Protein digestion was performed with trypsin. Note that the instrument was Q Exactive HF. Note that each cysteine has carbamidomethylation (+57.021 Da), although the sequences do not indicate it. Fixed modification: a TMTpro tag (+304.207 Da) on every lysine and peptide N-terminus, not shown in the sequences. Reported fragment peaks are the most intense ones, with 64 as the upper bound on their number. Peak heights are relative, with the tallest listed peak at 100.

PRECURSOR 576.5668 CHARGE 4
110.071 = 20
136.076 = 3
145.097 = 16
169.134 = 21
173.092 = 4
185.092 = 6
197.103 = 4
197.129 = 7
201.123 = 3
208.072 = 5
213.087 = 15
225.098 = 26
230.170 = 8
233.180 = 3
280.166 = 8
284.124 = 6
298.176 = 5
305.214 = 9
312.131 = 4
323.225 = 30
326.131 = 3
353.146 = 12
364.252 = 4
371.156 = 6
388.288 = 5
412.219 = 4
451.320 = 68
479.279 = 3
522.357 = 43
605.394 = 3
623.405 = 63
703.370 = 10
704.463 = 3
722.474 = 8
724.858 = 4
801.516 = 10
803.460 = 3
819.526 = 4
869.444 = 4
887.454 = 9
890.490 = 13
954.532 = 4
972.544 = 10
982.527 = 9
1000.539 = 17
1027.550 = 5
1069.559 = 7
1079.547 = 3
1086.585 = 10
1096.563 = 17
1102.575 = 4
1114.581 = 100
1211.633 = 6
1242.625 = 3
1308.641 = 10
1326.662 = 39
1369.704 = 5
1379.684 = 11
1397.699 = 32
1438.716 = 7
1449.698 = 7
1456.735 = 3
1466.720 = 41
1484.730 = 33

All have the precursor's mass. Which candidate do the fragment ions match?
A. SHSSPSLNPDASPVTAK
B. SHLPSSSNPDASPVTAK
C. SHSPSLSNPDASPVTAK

A; SHSSPSLNPDASPVTAK. Matched b and y ion counts: 13 for A, 11 for B and 11 for C.

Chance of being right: 99%
Peak assignments: 451.320 y1 | 522.357 y2 | 623.405 y3 | 722.474 y4 | 819.526 y5 | 703.370 b4 | 887.454 b6 | 1000.539 b7 | 1114.581 b8 | 1211.633 b9 | 1326.662 b10 | 1397.699 b11 | 1484.730 b12 | 605.394 y3-H2O | 704.463 y4-H2O | 801.516 y5-H2O | 869.444 b6-H2O | 982.527 b7-H2O | 1096.563 b8-H2O | 1308.641 b10-H2O | 1379.684 b11-H2O | 1466.720 b12-H2O | 364.252 a1 | 972.544 a7 | 1086.585 a8 | 1369.704 a11 | 1456.735 a12 | 145.097 internal TA-CO | 169.134 internal PV-CO | 173.092 internal TA | 185.092 internal SP | 197.103 internal HS-CO | 197.129 internal PV | 201.123 internal SL | 213.087 internal PD | 225.098 internal HS | 280.166 internal PSL-H2O | 284.124 internal PDA | 298.176 internal PSL | 312.131 internal HSS | 371.156 internal PDAS | 412.219 internal PSLN | 110.071 immonium H | 305.214 tag ion